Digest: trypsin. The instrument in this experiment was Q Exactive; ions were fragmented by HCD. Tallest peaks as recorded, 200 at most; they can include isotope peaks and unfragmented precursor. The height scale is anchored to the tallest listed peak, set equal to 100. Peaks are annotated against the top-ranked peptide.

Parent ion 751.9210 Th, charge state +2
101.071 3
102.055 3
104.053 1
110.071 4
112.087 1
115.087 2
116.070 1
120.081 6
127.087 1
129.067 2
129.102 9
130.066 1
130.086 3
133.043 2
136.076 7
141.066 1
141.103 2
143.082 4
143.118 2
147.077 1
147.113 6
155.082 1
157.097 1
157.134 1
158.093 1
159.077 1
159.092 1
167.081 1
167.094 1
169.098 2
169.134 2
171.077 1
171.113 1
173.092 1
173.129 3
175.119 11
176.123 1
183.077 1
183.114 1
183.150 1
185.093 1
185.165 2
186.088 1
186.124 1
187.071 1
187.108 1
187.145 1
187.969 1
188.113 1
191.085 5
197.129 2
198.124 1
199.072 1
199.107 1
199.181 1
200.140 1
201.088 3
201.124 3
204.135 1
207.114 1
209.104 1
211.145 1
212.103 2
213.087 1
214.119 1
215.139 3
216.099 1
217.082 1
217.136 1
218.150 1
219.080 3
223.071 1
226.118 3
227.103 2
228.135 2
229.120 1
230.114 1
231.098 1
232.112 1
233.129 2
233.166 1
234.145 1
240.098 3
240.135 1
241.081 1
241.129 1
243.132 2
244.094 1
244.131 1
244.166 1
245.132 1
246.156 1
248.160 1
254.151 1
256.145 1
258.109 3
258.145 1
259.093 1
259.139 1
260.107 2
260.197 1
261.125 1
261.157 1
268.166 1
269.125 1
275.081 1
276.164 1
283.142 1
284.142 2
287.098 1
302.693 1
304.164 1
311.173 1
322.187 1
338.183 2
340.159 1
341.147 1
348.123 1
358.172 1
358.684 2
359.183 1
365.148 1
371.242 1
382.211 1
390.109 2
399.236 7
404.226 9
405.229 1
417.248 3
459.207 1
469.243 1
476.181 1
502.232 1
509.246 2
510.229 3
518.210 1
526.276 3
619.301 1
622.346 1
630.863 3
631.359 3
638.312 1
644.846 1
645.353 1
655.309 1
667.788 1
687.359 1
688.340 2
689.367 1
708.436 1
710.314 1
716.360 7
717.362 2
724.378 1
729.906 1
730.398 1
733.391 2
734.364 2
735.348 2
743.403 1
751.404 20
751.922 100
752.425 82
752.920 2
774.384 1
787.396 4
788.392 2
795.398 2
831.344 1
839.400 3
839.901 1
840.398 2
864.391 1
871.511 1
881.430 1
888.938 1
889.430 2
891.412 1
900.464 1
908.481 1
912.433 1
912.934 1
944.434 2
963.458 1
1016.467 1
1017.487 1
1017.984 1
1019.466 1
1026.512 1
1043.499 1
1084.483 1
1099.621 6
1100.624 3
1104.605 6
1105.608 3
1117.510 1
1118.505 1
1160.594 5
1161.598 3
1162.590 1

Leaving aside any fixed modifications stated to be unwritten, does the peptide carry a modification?
No reportable modification.

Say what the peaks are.
101.071 (immonium Q); 102.055 (immonium E); 112.087 (immonium R-NH3); 136.076 (immonium Y); 158.093 (y1-NH3); 175.119 (y1); 176.123 (y1 M+1); 215.139 (a2); 243.132 (b2); 259.139 (y2-NH3); 276.164 (y2); 371.242 (a3); 382.211 (b3-NH3); 399.236 (b3); 404.226 (y3); 405.229 (y3 M+1); 502.232 (y4-NH3); 622.346 (y10-NH3 2+); 630.863 (y10 2+); 631.359 (y10 2+ M+1); 708.436 (b6); 743.403 (p-NH3 2+); 751.922 (p 2+); 752.425 (p 2+ M+1); 752.920 (p 2+ M+2); 795.398 (y6); 871.511 (b7); 908.481 (y7); 1099.621 (b9); 1100.624 (b9 M+1); 1104.605 (y9); 1105.608 (y9 M+1)

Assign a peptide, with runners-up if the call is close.
LERPVIYIDQTR
Estimated probability: 0.99

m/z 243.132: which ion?
At m/z 243.132: b2, corresponding to the first 2 residues (LE), charge 1+.

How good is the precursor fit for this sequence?
We calculate m/z 751.9199, so the error is +1.4 ppm.